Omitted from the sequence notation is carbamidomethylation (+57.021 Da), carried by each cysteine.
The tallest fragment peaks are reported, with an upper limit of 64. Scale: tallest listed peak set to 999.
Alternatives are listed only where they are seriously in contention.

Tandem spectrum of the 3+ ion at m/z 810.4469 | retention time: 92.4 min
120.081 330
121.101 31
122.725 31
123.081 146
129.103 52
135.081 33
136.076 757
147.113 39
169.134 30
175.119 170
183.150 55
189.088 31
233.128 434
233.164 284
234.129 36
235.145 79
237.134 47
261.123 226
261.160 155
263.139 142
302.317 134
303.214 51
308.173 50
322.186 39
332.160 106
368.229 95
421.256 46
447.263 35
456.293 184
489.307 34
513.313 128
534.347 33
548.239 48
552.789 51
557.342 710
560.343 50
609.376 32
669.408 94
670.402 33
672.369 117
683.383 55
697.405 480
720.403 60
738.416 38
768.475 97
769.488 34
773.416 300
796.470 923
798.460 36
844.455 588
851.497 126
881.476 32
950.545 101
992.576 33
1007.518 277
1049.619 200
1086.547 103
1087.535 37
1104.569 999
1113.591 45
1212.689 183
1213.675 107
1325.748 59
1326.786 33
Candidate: VYIIAHVPVGYLPYATDTPAIR
Estimated confidence: near certain, 99%
Modifications: none | Chemical formula: C116H177N27O30 | Calculated monoisotopic mass: 2428.3155 Da | Mass error: +1.4 ppm | Matched intensity: 76% | Precursor neutral mass: 2428.319 Da
Ions assigned:
175.119 y1
456.293 y4
557.342 y5
672.369 y6
773.416 y7
844.455 y8
1007.518 y9
1104.569 y10
552.789 y10^2
263.139 b2
489.307 b4
560.343 b5
697.405 b6
796.470 b7
447.263 b8^2
1049.619 b10
1212.689 b11
1325.748 b12
1086.547 y10-H2O
1087.535 y10-NH3
235.145 a2
669.408 a6
768.475 a7
233.128 internal PY-CO
237.134 internal HV
261.123 internal PY
308.173 internal AHV
322.186 internal IAH
332.160 internal PYA
421.256 internal IAHV
548.239 internal PYATD
136.076 imm(Y)

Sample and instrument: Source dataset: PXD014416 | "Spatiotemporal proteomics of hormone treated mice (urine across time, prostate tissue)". Biological source: Mus musculus. Recorded for this sample: material: urine; treatment: untreated (before hormone pellet); time: 0 weeks. Digested with trypsin. Data were collected with HCD fragmentation on Q Exactive.